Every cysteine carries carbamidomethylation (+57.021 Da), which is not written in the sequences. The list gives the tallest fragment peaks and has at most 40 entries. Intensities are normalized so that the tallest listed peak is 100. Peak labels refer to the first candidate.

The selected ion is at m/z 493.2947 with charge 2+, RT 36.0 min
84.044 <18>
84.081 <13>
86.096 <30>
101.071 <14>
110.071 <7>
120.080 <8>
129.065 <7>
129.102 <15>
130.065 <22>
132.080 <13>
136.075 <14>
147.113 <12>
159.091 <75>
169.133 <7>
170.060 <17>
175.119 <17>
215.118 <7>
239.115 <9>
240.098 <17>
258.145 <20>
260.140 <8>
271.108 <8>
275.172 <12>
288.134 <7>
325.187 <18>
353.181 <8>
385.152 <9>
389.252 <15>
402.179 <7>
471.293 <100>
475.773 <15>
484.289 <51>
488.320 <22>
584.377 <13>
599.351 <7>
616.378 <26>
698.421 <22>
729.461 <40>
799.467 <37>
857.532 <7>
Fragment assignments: y1 = 175.119, y3 = 389.252, y4 = 488.320, y5 = 616.378, y6 = 729.461, y4-NH3 = 471.293, y5-NH3 = 599.351, b2-H2O = 239.115, b2-NH3 = 240.098, b3-NH3 = 353.181, a1 = 101.071, precursor-H2O++ = 484.289, immonium Q-NH3 = 84.044, immonium L/I = 86.096
Leading candidate: QQLQVTIR
Chance of being right: 0.99
Mods: none
Intensity explained: 48%
Cleavages seen: 5 of 7
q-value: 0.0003
Residues whose order the peaks leave open: T6-I7
Further peaks fit a co-eluting peptide: WTNIPVQK/2 at m/z 493.28, with y1 = 147.113, y2 = 275.172, b2 = 288.134, b3 = 402.179, y5 = 584.377, y6 = 698.421, y7 = 799.467

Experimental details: Derived from Toxoplasma gondii ME49. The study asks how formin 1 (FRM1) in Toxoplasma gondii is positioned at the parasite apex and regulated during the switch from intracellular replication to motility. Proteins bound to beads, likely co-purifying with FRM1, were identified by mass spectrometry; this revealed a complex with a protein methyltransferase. Peptides were produced with trypsin as the protease. Note that the instrument was Orbitrap Eclipse.